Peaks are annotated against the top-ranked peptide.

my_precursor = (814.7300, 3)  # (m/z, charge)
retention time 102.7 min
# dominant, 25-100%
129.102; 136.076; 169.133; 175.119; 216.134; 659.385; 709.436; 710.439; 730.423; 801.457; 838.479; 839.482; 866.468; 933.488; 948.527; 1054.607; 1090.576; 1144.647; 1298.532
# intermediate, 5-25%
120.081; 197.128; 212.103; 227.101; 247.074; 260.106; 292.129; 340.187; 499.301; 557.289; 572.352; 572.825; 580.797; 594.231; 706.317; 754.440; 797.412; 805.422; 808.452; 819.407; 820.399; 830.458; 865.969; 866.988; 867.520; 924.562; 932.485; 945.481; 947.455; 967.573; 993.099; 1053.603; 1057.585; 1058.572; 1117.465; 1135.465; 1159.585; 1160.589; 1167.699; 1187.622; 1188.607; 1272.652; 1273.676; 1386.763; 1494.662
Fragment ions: 175.119: y1 +R, 572.352: y6, 659.385: y7 +S, 730.423: y8 +A, 801.457: y9 +A, 948.527: y10 +F, 1144.647: y12 +PV, 572.825: y12++, 1135.465: b10, 1298.532: b11 +Y, 1494.662: b13 +PV, 1117.465: b10-H2O, 120.081: immonium F, 136.076: immonium Y
Interpretation: DGTC(cam)LRDESTYPVFAASGIAGVR
Certainty: 90%
Runners-up: none close
Formula: C104H164N30O36S
Theoretical neutral mass: 2441.1645 Da
Error: +1.5 ppm
Share of listed intensity explained: 28%
Cleavages seen: 8 of 22
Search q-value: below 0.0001
Neutral mass: 2441.168 Da
Order not shown by the fragments: D1-T10, P12-V13, G18-V22

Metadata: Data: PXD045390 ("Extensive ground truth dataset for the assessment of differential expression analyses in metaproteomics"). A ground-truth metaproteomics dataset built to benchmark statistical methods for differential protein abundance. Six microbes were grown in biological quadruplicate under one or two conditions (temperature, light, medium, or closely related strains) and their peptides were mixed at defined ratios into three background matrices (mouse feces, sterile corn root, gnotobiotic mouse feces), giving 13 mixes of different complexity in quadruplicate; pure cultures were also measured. The digestion used trypsin. Setup: Orbitrap Exploris 480, HCD.